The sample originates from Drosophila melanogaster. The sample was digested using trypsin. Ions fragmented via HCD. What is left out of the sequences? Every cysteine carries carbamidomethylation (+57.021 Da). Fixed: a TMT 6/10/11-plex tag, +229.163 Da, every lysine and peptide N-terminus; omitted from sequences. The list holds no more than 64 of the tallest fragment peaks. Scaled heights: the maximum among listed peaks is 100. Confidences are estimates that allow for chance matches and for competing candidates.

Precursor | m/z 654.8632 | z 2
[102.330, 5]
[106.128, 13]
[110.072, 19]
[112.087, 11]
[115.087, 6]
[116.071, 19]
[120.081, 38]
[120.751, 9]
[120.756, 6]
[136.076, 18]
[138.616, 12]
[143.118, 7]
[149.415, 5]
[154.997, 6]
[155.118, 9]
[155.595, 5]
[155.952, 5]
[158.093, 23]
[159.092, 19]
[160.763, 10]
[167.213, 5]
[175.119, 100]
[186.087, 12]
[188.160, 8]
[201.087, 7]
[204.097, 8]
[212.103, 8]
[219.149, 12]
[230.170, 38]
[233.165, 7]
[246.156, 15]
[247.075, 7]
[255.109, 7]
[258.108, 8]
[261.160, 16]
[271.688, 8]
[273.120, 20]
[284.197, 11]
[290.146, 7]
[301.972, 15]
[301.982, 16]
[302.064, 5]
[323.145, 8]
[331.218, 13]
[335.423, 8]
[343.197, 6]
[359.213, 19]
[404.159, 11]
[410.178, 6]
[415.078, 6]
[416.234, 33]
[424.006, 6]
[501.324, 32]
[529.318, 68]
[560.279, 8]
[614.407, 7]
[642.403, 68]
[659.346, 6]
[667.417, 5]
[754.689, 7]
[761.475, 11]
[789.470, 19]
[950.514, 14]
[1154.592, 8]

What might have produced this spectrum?
EGILFVMDR
Confidence in the match: 99%
Could also be: none found

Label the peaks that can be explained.
immonium R-NH3 (112.087); immonium F (120.081); y1-NH3 (158.093); y1 (175.119); intact tag (230.170); internal-LF-CO (233.165); internal-MD (247.075); internal-LF (261.160); y2-NH3 (273.120); internal-GIL (284.197); y2 (290.146); a1 (331.218); b1 (359.213); y3-NH3 (404.159); b2 (416.234); a3 (501.324); b3 (529.318); a4 (614.407); b4 (642.403); a5 (761.475); b5 (789.470); y8 (950.514)

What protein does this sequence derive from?
Glorund, isoform D (glo, A0ACD4DAT6), residues 176 to 184.